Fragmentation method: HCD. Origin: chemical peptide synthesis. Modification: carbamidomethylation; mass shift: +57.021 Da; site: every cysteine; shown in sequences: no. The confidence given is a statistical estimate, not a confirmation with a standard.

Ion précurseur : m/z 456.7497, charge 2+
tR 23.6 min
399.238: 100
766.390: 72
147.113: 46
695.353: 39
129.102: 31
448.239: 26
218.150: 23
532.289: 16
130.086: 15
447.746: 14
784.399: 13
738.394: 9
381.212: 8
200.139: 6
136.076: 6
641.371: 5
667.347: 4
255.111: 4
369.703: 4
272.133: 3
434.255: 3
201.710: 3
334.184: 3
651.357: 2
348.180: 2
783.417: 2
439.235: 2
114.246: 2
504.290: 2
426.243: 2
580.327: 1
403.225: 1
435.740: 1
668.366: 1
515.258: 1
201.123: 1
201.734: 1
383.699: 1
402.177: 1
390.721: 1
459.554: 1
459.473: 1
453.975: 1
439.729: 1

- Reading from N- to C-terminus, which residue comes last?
  That is lysine (K).

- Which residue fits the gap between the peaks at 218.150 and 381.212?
  The residue matching the gap of 163.062 is tyrosine (Y), residue mass 163.063.

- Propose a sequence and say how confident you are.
  DRFLYAK [very high]

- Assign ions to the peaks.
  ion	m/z
y1	147.11
y2	218.15
y3	381.21
y5	641.37
y6^2	399.24
b2	272.13
b4	532.29
b5	695.35
b5^2	348.18
b6	766.39
b6^2	383.70
y1-H2O	129.10
y1-NH3	130.09
y2-H2O	200.14
y2-NH3	201.12
y6-NH3^2	390.72
b2-NH3	255.11
b3-NH3	402.18
b4-NH3	515.26
a4	504.29
a6	738.39
parent-H2O^2	447.75
parent-NH3^2	448.24
RFLY internal	580.33
Y immonium	136.08

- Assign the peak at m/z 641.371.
  m/z: 641.371 | Ion: y5 | Description: the last 5 residues (FLYAK), charge 1+

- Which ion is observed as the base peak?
  Identity of m/z 399.238: y6^2 - the last 6 residues (RFLYAK), charge 2+.